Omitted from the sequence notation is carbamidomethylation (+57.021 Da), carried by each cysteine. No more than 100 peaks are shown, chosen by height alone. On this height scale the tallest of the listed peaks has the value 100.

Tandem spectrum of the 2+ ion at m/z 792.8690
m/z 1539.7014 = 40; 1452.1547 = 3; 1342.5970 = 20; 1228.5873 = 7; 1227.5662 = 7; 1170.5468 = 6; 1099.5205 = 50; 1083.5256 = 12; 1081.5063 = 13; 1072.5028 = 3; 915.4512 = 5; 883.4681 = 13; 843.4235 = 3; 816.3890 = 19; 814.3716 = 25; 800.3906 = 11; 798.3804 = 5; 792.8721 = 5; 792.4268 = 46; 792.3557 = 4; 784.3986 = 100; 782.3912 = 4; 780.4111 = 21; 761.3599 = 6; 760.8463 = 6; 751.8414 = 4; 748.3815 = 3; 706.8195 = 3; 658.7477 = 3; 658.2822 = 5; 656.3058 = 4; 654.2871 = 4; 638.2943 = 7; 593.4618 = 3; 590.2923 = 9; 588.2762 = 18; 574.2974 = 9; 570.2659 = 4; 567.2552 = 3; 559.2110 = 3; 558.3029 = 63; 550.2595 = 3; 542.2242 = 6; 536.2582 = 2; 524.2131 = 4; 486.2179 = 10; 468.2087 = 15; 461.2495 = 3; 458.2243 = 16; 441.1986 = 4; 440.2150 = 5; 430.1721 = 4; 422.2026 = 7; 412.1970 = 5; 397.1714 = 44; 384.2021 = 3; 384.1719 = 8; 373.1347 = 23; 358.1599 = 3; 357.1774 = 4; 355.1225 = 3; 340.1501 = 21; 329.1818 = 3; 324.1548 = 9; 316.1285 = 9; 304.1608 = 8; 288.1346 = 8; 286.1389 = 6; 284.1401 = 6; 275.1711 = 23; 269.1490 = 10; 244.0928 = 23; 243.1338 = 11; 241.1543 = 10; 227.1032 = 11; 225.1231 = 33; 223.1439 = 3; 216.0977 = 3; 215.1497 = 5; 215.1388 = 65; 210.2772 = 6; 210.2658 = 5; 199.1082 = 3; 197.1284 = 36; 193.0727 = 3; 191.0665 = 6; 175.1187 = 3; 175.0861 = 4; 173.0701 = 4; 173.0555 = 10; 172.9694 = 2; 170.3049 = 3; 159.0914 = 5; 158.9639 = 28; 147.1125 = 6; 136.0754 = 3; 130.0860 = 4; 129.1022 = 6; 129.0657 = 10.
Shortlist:
1) LENEISM(ox)YERER [0.90]
PTMs: oxidation on M7; Formula: C65H105N19O25S; Intensity explained: 27%; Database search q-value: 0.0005; Protein: 3-isopropylmalate dehydratase (leuD1, A0A060HHD4); Location: 178-189
What each peak is: imm(Y) 136.0754; y1 175.1187; a2 215.1388; b2-H2O 225.1231; b2 243.1338; y2 304.1608; a3 329.1818; b3-NH3 340.1501; int ENE-H2O 355.1225; b3 357.1774; int ENE 373.1347; y6-H2O²⁺ 441.1986; a4 458.2243; b4-H2O 468.2087; b4 486.2179; y8²⁺ 550.2595; p²⁺ 792.8721; y8-H2O 1081.5063; y8 1099.5205; y10 1342.5970

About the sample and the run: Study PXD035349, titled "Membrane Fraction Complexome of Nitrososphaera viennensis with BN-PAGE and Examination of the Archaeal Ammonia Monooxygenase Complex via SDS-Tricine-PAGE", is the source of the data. The material is from Nitrososphaera viennensis EN76. The study characterises the membrane protein complexes of the ammonia-oxidizing archaeon Nitrososphaera viennensis to determine the subunit composition of the ammonia monooxygenase (AMO) complex. Membrane proteins from bioreactor-grown cells were separated by blue native PAGE, and gel bands were analysed by proteomics. The main AMO band was further resolved by SDS-Tricine-PAGE, and an AmoC band was digested with trypsin, chymotrypsin or GluC to distinguish AmoC homologs. Sample conditions: strain: EN76; material: membrane fraction; medium: freshwater medium with ammonium chloride and pyruvate; setting: continuous bioreactor culture; extract: n-dodecyl-beta-D-maltoside solubilised membrane proteins, gel bands. Enzyme: trypsin. Instrument: Q Exactive HF. Fragment m/z values are singly charged equivalents where a charge could be assigned, and as recorded otherwise.